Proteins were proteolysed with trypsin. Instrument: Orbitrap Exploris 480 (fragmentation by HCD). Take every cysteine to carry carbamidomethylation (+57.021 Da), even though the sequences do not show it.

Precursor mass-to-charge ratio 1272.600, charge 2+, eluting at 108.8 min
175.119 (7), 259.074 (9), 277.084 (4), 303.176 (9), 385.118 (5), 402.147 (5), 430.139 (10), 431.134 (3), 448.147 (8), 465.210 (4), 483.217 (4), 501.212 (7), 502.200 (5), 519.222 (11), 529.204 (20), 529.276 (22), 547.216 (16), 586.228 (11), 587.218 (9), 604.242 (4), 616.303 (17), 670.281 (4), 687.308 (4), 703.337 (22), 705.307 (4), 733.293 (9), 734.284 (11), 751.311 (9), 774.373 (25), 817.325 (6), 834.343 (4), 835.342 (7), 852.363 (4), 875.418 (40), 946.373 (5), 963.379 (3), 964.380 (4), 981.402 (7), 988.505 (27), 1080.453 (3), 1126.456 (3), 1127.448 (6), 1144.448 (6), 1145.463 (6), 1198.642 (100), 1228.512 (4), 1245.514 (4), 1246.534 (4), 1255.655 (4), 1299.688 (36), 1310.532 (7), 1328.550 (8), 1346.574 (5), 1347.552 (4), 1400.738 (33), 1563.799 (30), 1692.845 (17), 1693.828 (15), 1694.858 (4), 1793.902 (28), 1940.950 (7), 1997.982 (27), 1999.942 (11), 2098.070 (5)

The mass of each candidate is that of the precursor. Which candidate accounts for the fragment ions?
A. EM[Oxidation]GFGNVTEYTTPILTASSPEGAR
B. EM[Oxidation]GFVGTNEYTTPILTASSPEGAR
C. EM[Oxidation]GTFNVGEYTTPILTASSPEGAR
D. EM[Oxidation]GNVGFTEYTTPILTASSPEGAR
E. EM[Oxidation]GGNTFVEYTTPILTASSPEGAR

Answer: D

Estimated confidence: 99%
Assignments: 1198.642 (y12) | 875.418 (y9) | 1299.688 (y13) | 1400.738 (y14) | 1563.799 (y15) | 1793.902 (y17) | 988.505 (y10) | 1997.982 (y19) | 774.373 (y8) | 703.337 (y7) | 529.276 (y5) | 529.204 (b5-H2O) | 616.303 (y6) | 1692.845 (y16) | 547.216 (b5) | 586.228 (b6-H2O) | 734.284 (b7-NH3) | 519.222 (a5) | 430.139 (b4-H2O) | 587.218 (b6-NH3) | 751.311 (b7) | 733.293 (b7-H2O) | 259.074 (b2-H2O) | 303.176 (y3) | 448.147 (b4) | 1328.550 (b12-H2O) | 175.119 (y1) | 981.402 (b9) | 1940.950 (y18) | 835.342 (b8-NH3) | 1127.448 (b10-NH3) | 1144.448 (b10) | 1346.574 (b12) | 852.363 (b8) | 604.242 (b6) | 964.380 (b9-NH3) | 834.343 (b8-H2O) | 483.217 (b5-CH4SO) | 1245.514 (b11) | 277.084 (b2) | 687.308 (b7-CH4SO) | 1126.456 (b10-H2O) | 963.379 (b9-H2O)